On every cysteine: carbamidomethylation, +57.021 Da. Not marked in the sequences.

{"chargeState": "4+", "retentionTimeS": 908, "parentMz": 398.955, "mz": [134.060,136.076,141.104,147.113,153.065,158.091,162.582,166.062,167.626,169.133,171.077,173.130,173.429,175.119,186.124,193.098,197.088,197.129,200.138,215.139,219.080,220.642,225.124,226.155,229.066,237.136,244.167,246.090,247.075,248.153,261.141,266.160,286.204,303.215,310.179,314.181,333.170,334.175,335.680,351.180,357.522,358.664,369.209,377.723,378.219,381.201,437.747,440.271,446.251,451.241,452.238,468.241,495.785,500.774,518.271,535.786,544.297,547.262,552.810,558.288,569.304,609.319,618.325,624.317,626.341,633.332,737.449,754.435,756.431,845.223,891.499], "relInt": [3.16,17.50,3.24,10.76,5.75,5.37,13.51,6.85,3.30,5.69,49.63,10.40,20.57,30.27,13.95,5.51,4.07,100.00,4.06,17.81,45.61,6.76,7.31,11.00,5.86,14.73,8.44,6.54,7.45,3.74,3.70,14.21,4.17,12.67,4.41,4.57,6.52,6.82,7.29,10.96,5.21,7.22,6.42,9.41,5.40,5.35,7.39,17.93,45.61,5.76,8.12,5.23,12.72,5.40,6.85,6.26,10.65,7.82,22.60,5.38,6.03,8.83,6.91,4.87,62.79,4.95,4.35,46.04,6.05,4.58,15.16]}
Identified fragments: 175.119 y1, 303.215 y2, 440.271 y3, 220.642 y3^2, 569.304 y4, 626.341 y5, 754.435 y6, 377.723 y6^2, 891.499 y7, 446.251 y7^2, 495.785 y8^2, 552.810 y9^2, 618.325 y10^2, 158.091 y1-NH3, 609.319 y5-NH3, 369.209 y6-NH3^2, 544.297 y9-NH3^2, 225.124 b2-H2O, 215.139 a2, 351.180 internal NVH
Suggested sequence: EIDMNVHKGEHKR - very high
Modifications: none
Formula: C66H109N23O21S
Theoretical neutral mass: 1591.7889 Da
Protein's organism: Fusobacterium nucleatum
Neutral mass: 1591.791 Da
Order taken from the database: E1-D3

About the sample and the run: The sample under study is from Fusobacterium nucleatum subsp. nucleatum ATCC 23726. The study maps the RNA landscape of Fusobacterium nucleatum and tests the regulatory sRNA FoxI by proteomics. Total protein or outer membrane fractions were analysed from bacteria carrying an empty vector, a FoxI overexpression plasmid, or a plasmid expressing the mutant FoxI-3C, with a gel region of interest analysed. Recorded for this sample: strain: ATCC 23726. Proteolytic enzyme: trypsin. Instrument: Orbitrap Fusion, HCD.